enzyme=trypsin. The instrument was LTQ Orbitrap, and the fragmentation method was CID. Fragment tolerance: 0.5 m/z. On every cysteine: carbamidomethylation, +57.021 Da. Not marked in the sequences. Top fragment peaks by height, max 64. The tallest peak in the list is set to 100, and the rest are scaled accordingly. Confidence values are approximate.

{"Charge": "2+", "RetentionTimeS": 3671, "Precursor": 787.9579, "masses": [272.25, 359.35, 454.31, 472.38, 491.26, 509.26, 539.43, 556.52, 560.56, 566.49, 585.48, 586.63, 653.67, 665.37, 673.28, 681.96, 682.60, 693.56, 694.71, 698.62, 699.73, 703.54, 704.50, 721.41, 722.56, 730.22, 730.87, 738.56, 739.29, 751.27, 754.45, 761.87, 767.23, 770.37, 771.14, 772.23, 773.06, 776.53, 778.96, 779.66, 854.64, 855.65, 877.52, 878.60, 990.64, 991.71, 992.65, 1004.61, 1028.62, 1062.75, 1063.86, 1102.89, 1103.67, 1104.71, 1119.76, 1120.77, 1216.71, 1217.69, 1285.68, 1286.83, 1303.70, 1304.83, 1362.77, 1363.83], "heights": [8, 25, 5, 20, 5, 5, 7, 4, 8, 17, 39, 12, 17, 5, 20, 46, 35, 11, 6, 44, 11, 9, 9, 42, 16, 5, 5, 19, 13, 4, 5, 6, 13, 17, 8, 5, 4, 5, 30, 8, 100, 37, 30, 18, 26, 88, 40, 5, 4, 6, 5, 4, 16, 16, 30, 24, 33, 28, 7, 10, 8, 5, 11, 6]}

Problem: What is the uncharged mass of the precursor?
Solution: First m/z − 1.00728, then × 2: 1573.901 Da.

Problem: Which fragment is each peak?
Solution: y2 +PR 272.25; y3 +S 359.35; y4 +L 472.38; y5 +I 585.48; y6 +I 698.62; y8 +GV 854.64; y9 +H 991.71; y10 +A 1062.75; y11 +G 1119.76; y11^2+ 560.56; y13^2+ +GE 653.67; y14 +G 1362.77; y14^2+ 681.96; y15^2+ +L 738.56; b8 721.41; b10 +GV 877.52; b11 +I 990.64; b12 +I 1103.67; b13 +L 1216.71; b14 +S 1303.70; y4-H2O 454.31; b7-H2O 566.49; b14-H2O 1285.68; a7 556.52; p-H2O^2+ 778.96; y5 isotope 586.63; y6 isotope 699.73; b8 isotope 722.56; y8 isotope 855.65; b10 isotope 878.60; y9 isotope 992.65; y10 isotope 1063.86; y11 isotope 1120.77; b13 isotope 1217.69; b14 isotope 1304.83; y14 isotope 1363.83

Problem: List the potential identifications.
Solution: VLGGEGAHGVIILSPR - 0.99